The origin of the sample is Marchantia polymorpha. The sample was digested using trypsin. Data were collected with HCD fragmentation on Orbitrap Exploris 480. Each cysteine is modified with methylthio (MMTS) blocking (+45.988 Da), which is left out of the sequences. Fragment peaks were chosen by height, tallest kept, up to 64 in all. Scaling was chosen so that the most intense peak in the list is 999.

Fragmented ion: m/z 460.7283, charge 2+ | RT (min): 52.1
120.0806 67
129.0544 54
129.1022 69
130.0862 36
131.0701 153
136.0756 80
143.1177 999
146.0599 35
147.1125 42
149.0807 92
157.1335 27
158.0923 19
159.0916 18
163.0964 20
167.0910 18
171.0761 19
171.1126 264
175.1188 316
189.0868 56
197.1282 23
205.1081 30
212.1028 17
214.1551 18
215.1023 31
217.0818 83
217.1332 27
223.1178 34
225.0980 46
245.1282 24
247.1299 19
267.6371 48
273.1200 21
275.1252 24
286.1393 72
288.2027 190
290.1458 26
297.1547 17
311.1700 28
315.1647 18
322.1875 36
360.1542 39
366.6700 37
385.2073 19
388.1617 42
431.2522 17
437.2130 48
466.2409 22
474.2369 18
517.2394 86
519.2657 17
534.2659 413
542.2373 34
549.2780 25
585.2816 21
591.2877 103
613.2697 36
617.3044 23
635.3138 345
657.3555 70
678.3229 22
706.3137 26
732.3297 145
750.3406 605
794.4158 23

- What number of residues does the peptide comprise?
  Peptide length = 8 residues.

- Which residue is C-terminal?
  Arginine, i.e. R.

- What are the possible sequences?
  AVDTPFDR, 0.99

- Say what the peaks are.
  Imm-F (120.0806), a_2 (143.1177), y_1-17 (158.0923), b_2 (171.1126), y_1 (175.1188), int. DT-28 (189.0868), int. VD (215.1023), int. DT (217.0818), int. PF-28 (217.1332), int. PF (245.1282), y_4^2 (267.6371), y_2-17 (273.1200), b_3 (286.1393), y_2 (290.1458), int. PFD (360.1542), y_6-18^2 (366.6700), y_3 (437.2130), y_4-17 (517.2394), y_4 (534.2659), y_5-18 (617.3044), y_5 (635.3138), y_6-18 (732.3297), y_6 (750.3406)

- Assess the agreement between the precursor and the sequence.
  The theoretical value, m/z 460.7272, yields a relative error of +2.3 ppm.

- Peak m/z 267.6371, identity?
  m/z: 267.6371 | Ion: y_4^2 | Description: the last 4 residues (PFDR), charge 2+

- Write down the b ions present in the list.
  b2 and b3.